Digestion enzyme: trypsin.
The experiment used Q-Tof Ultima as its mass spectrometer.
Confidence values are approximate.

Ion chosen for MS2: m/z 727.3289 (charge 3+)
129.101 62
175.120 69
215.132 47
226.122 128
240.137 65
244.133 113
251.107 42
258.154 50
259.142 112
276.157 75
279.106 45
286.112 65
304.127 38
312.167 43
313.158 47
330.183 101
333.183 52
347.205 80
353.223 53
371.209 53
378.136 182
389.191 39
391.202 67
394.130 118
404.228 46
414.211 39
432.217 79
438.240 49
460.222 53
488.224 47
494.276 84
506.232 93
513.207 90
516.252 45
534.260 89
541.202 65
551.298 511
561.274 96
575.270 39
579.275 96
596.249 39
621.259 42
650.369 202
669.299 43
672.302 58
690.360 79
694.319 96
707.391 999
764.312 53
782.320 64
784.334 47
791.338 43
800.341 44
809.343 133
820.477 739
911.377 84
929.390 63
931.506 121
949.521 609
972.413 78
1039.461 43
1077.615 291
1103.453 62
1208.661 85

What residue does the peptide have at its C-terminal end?
Arginine, R.

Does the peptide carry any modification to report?
No, none.

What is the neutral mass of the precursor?
A neutral mass of 2178.965 Da follows from (m/z − 1.00728) × 3.

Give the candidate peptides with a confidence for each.
TSDKFDDYMKELGVGFATR (high, 99%)

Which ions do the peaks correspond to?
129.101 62 none
175.120 69 y1
215.132 47 none
226.122 128 none
240.137 65 none
244.133 113 int DK
251.107 42 int DY-CO
258.154 50 y2-H2O
259.142 112 y2-NH3
276.157 75 y5++
279.106 45 int DY
286.112 65 b3-H2O
304.127 38 none
312.167 43 none
313.158 47 none
330.183 101 y3-NH3
333.183 52 none
347.205 80 y3
353.223 53 none
371.209 53 none
378.136 182 int FDD
389.191 39 int MKE
391.202 67 int DKF
394.130 118 int DDY
404.228 46 none
414.211 39 b4-H2O
432.217 79 b4
438.240 49 none
460.222 53 none
488.224 47 none
494.276 84 y4
506.232 93 int DKFD
513.207 90 none
516.252 45 none
534.260 89 none
541.202 65 int FDDY
551.298 511 y5
561.274 96 b5-H2O
575.270 39 none
579.275 96 b5
596.249 39 none
621.259 42 none
650.369 202 y6
669.299 43 none
672.302 58 none
690.360 79 y7-NH3
694.319 96 b6
707.391 999 y7
764.312 53 none
782.320 64 none
784.334 47 none
791.338 43 b7-H2O
800.341 44 none
809.343 133 b7
820.477 739 y8
911.377 84 none
929.390 63 none
931.506 121 y9-H2O
949.521 609 y9
972.413 78 b8
1039.461 43 none
1077.615 291 y10
1103.453 62 b9
1208.661 85 y11